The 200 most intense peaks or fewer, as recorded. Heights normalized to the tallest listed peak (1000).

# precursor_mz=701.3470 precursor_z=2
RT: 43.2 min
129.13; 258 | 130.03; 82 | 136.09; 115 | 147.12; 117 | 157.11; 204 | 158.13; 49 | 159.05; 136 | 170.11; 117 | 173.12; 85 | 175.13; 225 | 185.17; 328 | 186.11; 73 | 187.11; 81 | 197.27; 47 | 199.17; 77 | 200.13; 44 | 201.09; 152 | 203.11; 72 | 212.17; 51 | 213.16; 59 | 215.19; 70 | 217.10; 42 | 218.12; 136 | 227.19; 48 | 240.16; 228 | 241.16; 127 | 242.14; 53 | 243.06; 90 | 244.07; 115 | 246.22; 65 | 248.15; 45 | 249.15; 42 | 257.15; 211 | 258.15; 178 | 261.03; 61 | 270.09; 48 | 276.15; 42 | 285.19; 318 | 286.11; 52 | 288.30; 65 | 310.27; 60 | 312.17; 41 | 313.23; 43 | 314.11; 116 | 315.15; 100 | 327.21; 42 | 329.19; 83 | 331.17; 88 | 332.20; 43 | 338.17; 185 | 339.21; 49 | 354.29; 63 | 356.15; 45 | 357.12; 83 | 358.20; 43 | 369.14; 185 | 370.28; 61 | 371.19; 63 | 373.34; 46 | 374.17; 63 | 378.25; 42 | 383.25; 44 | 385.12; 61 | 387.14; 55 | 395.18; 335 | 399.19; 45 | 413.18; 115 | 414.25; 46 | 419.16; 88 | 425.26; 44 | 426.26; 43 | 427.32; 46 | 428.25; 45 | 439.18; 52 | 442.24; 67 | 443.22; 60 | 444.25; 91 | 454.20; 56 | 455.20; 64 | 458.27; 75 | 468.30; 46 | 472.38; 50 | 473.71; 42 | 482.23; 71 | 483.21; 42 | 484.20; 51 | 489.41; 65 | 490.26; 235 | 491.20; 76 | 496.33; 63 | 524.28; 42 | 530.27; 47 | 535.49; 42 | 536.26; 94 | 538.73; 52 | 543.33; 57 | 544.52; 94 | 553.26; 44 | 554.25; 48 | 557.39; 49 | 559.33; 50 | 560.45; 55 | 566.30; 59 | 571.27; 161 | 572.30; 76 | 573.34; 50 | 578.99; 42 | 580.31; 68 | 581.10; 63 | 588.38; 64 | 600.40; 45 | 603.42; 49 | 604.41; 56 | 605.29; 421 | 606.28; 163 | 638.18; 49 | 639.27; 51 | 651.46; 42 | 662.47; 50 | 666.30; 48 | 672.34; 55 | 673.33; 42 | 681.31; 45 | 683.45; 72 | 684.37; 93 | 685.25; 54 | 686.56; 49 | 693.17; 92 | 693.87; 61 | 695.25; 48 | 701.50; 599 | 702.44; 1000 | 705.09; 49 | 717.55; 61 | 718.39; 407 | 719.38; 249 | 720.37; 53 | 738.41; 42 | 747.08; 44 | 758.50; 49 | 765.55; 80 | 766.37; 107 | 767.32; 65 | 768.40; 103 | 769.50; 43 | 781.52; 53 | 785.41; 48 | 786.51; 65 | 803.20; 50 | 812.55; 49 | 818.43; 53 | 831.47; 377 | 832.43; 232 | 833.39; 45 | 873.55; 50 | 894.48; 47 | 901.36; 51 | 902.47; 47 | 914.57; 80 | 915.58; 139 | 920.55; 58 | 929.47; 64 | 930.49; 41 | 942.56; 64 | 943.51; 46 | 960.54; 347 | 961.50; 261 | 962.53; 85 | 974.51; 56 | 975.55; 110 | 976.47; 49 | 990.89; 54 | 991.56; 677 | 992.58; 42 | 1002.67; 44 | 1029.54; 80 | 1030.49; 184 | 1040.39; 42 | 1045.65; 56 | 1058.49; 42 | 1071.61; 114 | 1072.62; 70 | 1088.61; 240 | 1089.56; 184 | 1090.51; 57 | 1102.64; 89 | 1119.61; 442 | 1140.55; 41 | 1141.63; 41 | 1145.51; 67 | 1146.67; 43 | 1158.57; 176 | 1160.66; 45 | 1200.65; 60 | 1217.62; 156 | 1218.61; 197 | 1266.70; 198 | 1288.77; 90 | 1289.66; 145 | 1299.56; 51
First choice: IAEQELLDAS[Formyl]ER
How sure: 75%
Observed mass: 1400.679 Da
What each peak is: 157.11 -> y1-H2O or a2; 175.13 -> y1; 185.17 -> b2; 314.11 -> b3; 419.16 -> y3; 425.26 -> b4-NH3; 442.24 -> b4; 490.26 -> y4; 491.20 -> y4 iso1; 543.33 -> a5; 553.26 -> b5-H2O; 554.25 -> b5-NH3; 571.27 -> b5; 572.30 -> b5 iso1; 605.29 -> y5; 606.28 -> y5 iso1; 666.30 -> b6-H2O; 684.37 -> b6; 685.25 -> b6 iso1; 718.39 -> y6; 719.38 -> y6 iso1; 831.47 -> y7; 832.43 -> y7 iso1; 894.48 -> b8-H2O; 960.54 -> y8; 961.50 -> y8 iso1; 1088.61 -> y9; 1089.56 -> y9 iso1; 1217.62 -> y10; 1288.77 -> y11

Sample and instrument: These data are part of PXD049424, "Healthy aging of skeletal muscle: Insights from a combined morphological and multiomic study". The sample was taken from Homo sapiens. The sample: material: skeletal muscle biopsy; clinical group: healthy (no neuromuscular disorder); extract: whole tissue protein lysate, tryptic digest. The protease used was trypsin. Precursors were fragmented using HCD; instrument: Orbitrap Fusion Lumos. The fragment scans are low resolution (about ±0.5 m/z).